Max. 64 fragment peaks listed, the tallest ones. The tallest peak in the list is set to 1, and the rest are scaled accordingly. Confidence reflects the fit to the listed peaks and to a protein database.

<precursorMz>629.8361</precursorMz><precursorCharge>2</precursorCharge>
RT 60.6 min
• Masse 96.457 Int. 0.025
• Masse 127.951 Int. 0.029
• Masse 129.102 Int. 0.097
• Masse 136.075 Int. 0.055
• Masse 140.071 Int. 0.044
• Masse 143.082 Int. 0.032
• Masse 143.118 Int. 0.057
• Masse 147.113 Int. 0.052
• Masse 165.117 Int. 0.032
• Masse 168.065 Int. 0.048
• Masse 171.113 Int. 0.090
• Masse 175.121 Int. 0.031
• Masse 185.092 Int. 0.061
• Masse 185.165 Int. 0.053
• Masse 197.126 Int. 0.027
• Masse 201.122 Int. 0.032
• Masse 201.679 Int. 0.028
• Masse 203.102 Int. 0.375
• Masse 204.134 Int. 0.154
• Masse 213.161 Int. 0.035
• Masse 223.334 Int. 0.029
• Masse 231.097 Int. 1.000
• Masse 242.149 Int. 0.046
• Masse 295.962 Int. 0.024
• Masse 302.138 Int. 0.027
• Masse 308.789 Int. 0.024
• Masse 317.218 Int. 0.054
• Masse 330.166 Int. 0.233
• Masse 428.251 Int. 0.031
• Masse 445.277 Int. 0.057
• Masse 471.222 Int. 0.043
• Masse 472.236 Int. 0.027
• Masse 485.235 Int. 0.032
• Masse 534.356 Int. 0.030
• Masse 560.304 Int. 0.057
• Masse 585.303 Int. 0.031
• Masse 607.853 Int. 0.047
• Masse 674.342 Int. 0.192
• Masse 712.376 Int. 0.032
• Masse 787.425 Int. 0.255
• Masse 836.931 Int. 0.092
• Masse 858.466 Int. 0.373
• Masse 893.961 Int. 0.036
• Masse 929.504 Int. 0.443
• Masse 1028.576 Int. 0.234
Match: TEVAALNDQIGK - firm
Modified residues: none
Molecular formula: C53H91N15O20
Matched intensity: 81%
Bonds covered: 10 of 11
Order not fixed by the main ion series: T1-E2
Annotated peaks:
129.102: y1-H2O
143.082: AA internal
143.118: VA-CO internal
147.113: y1
171.113: VA internal
203.102: a2
204.134: y2
231.097: b2
242.149: QI internal
317.218: y3
330.166: b3
428.251: y4-NH3
445.277: y4
471.222: LNDQ internal
472.236: b5
560.304: y5
674.342: y6
787.425: y7
858.466: y8
929.504: y9
1028.576: y10

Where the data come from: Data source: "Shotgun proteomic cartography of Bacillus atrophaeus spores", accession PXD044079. The biological material was derived from Bacillus atrophaeus ATCC 9372. Experimental condition: strain: ATCC 9372; material: spores; extract: SDS-PAGE single band, trypsin digest. The protease used was trypsin. Measurements were performed with Q Exactive HF as the instrument.